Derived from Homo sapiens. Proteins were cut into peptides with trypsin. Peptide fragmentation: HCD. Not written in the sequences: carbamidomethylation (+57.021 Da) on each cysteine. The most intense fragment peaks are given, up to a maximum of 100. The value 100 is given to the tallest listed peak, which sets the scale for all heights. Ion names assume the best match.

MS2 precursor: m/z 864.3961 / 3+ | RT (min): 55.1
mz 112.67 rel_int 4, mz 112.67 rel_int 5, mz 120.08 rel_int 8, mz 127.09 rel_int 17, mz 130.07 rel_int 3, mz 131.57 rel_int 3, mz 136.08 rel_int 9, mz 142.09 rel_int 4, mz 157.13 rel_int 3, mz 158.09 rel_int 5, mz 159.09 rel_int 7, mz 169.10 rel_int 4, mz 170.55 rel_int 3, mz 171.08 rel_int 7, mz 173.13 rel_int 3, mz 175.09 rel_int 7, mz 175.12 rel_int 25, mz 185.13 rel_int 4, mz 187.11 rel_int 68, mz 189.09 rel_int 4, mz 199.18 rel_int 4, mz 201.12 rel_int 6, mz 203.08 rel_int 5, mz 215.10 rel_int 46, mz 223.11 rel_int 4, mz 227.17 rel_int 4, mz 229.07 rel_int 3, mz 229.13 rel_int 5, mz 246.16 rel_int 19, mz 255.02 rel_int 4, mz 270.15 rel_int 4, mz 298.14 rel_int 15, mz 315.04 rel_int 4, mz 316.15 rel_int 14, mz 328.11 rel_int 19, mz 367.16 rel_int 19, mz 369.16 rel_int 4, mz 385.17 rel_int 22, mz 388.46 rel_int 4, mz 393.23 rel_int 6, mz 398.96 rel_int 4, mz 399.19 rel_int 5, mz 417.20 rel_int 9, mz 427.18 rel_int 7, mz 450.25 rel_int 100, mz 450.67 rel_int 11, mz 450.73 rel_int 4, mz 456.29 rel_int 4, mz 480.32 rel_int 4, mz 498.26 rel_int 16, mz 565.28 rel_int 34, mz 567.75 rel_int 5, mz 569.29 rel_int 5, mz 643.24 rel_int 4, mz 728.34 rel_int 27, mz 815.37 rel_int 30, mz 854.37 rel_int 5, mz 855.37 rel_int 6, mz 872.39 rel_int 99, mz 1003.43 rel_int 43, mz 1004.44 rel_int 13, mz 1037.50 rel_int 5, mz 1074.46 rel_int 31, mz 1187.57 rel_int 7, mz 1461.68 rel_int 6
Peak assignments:
mz,ion
175.12,y1
246.16,y2
393.23,y3
450.25,y4
565.28,y5
728.34,y6
815.37,y7
872.39,y8
1003.43,y9
1074.46,y10
1187.57,y11
215.10,b2
316.15,b3
158.09,y1-NH3
229.13,y2-NH3
399.19,y7-H2O++
854.37,y8-H2O
855.37,y8-NH3
298.14,b3-H2O
385.17,b4-H2O
498.26,b5-H2O
187.11,a2
157.13,int LA-CO
171.08,int TS-H2O
173.13,int VT-CO
175.09,int AM-CO
185.13,int LA
189.09,int TS
199.18,int LL-CO
201.12,int VT
203.08,int AM
227.17,int LL
417.20,int TSLD
120.08,imm F
136.08,imm Y
159.09,imm W
Top candidate: DVTSLDWNSDGTLLAMGSYDGFAR [99%]
Modified residues: none | Formula: C112H167N29O40S | Explained intensity: 80% | Backbone bonds with an ion: 13 of 23 | Protein match: F-box-like/WD repeat-containing protein TBL1Y (TBL1Y, Q9BQ87) | Protein positions: 237-260 | Species: Homo sapiens | Observed mass: 2590.166 Da | Residues whose order the peaks leave open: D1-V2, S4-L13